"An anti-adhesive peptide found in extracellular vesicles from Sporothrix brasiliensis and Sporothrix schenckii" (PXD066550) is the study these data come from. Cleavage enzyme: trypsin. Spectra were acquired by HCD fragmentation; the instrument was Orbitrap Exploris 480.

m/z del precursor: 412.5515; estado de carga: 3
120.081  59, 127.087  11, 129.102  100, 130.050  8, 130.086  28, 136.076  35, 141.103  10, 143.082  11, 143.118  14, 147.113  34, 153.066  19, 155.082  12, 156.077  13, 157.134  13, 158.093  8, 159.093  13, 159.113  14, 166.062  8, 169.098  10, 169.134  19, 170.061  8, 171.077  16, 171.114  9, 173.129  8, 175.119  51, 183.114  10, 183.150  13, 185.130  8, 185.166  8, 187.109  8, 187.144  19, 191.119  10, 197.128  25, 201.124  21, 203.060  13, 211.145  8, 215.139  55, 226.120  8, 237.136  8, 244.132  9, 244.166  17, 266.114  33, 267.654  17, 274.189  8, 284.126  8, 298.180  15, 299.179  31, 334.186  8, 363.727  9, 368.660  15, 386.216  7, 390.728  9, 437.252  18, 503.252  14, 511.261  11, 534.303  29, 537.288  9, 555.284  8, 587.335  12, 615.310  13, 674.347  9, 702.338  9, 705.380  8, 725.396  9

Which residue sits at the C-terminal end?
That is arginine (R).

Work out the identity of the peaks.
{"175.119": "y1 +R", "274.189": "y2 +V", "437.252": "y3 +Y", "534.303": "y4 +P", "267.654": "y4²⁺", "511.261": "y8²⁺", "215.139": "b2 +TL", "615.310": "b5 +RDE", "702.338": "b6 +S", "158.093": "y1-NH3", "197.128": "b2-H2O", "187.144": "a2", "674.347": "a6", "136.076": "imm(Y)"}

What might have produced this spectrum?
TLRDESPYVR
Match confidence: secure

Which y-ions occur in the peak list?
y1, y2, y3, y4 and y8.

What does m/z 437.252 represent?
The ion at m/z 437.252 is y3, corresponding to the last 3 residues (YVR), charge 1+.